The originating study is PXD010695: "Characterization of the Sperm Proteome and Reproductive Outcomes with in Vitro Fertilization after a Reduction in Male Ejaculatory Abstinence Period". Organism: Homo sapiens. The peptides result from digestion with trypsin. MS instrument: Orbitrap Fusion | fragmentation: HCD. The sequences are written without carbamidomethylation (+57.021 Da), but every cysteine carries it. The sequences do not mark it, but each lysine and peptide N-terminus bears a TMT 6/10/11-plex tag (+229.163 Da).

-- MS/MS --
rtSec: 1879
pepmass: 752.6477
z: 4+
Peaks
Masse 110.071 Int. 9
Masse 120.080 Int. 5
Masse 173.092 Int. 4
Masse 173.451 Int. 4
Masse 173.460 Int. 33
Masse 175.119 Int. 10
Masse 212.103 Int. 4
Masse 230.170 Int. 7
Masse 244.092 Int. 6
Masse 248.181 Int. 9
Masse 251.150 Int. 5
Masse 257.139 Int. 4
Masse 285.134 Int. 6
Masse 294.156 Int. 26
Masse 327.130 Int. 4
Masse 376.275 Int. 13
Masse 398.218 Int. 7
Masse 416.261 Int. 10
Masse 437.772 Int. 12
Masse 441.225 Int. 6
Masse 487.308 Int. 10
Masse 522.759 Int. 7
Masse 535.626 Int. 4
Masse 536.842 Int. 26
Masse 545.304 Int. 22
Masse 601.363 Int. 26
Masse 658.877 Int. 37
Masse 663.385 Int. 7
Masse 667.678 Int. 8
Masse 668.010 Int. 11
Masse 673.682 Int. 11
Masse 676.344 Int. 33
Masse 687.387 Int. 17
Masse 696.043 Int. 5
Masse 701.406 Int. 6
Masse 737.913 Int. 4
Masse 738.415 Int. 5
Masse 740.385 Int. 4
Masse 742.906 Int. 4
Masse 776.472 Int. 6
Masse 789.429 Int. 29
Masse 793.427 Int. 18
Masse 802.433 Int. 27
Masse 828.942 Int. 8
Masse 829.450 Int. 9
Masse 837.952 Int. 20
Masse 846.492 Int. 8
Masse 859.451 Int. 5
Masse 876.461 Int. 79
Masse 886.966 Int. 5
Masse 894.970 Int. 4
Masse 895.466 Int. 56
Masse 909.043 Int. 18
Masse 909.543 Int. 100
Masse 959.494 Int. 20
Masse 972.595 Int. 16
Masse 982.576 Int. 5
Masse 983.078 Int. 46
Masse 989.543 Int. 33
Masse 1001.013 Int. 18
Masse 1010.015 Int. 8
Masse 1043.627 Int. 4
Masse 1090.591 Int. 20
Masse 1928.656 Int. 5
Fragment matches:
ion	m/z
TA internal	173.092
y1	175.119
tag ion	230.170
DQ internal	244.092
y3	416.261
b4^2	437.772
b5^2	487.308
b6^2	536.842
y4	545.304
b7^2	601.363
b8^2	658.877
y5	676.344
b9^2	687.387
b10-H2O^2	742.906
y6	789.429
b11-H2O^2	793.427
b11^2	802.433
b12-H2O^2	828.942
b12-H2O^2 M+1	829.450
b12^2	837.952
y7	876.461
b13^2	895.466
b14^2	959.494
y8	989.543
b15-H2O^2	1001.013
b15^2	1010.015
y9	1090.591
First choice: TAKDVVEN[Deamidated]GETADQTLSLMEQLR
Certainty: near certain, 98%
Theoretical neutral mass: 3006.5585 Da; Precursor error: +1.1 ppm; Bond coverage: 17 of 22; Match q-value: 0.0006; Order taken from the database: T1-D4, E10-T11, Q21-L22